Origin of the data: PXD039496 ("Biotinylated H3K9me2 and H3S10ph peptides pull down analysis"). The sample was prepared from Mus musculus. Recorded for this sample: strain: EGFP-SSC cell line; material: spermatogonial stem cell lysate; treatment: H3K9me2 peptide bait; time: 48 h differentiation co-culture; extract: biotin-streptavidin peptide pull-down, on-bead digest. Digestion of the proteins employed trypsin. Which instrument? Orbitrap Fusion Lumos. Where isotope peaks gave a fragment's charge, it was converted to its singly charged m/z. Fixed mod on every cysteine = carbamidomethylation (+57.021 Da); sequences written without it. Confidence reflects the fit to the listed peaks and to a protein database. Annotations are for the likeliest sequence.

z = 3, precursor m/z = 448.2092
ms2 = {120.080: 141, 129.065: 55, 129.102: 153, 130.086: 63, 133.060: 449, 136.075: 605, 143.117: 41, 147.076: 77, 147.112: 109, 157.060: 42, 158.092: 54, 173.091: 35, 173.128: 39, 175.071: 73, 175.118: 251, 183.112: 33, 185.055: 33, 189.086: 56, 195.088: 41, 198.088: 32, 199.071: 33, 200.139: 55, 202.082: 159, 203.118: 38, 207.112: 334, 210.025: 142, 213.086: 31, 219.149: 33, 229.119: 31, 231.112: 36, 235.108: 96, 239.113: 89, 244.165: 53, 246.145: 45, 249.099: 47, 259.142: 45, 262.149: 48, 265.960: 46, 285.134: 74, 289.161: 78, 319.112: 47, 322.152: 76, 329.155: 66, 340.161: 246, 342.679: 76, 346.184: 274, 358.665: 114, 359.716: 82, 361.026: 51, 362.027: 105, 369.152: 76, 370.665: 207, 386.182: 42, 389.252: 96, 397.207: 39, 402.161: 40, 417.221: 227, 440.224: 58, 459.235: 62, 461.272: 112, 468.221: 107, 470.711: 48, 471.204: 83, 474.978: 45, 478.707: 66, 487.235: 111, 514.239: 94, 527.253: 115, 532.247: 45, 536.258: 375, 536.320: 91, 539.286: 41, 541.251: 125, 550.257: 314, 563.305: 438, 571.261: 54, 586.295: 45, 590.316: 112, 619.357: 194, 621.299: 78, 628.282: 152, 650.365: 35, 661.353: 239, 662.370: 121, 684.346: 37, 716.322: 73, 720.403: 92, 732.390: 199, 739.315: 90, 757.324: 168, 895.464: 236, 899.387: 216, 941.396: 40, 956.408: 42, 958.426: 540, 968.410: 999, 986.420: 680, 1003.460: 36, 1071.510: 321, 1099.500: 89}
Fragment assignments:
175.118: y1 +R
289.161: y2 +N
346.184: y3 +G
417.221: y4 +A
514.239: y5 +D[-18.0106]
571.261: y6 +G
628.282: y7 +G
757.324: y8 +E
1003.460: y10 +FV
621.299: y12^2+ +TH
340.161: b3 +TTH
487.235: b4 +F
586.295: b5 +V
158.092: y1-NH3
329.155: y3-NH3
739.315: y8-H2O
986.420: y10-NH3
322.152: b3-H2O
459.235: a4
386.182: THF internal
120.080: immonium F
Candidate: TTHFVEGGD[-18.0106]AGNR 85%
Modifications: dehydration on D9 | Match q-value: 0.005 | Organism: Mus musculus | Measured neutral mass: 1341.606 Da | Order taken from the database: T2-H3